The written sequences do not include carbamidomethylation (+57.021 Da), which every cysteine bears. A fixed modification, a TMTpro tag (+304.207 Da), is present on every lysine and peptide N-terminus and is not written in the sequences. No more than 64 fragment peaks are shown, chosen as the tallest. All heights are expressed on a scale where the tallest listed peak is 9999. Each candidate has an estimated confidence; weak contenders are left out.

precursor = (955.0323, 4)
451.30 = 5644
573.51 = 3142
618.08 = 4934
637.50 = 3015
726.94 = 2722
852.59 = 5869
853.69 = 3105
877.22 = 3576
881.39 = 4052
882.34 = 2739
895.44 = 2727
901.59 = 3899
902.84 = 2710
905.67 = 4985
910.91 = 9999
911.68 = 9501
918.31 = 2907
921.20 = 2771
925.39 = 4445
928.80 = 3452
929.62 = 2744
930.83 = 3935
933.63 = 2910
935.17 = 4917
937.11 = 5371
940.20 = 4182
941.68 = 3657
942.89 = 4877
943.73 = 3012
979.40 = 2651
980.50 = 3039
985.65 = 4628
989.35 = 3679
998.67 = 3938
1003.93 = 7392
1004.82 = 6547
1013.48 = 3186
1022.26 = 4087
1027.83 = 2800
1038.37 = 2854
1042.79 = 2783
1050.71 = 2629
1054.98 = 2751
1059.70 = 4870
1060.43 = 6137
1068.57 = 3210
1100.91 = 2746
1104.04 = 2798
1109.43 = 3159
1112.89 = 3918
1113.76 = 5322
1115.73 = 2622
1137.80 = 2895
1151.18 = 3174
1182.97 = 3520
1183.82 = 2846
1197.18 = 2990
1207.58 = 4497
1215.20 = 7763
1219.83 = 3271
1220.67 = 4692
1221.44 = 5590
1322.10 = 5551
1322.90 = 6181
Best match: TVYALPTIAFAFVCHPSVLPIYSELKDR via the M+1 peak, 35%
Precursor neutral mass: 3816.100 Da (M+1 peak)
Assignments:
726.94,b11++
852.59,b5
853.69,b5 isotope
921.20,b14-H2O++
979.40,y14++
998.67,b15++
1038.37,b16-H2O++
1050.71,b7
1059.70,y15++
1109.43,y16++
1137.80,y27+++
1182.97,y17++

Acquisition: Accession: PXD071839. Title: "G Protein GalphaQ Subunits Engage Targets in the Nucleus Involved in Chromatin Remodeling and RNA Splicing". In terms of species, the sample is from Homo sapiens. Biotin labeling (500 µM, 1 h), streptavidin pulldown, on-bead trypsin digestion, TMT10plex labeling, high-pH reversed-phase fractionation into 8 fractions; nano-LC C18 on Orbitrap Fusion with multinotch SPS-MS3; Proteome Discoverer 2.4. Sample details: strain: HEK293A; material: cells; extract: streptavidin pulldown of biotinylated proteins; multiplexed conditions: Galphaq(Q209L)-TurboID, Galphaq(wild type)-TurboID, TurboID-CaaX control. The protein sample was treated with trypsin for digestion. Run on Orbitrap Fusion, fragmented with CID. Fragment tolerance: 0.5 m/z.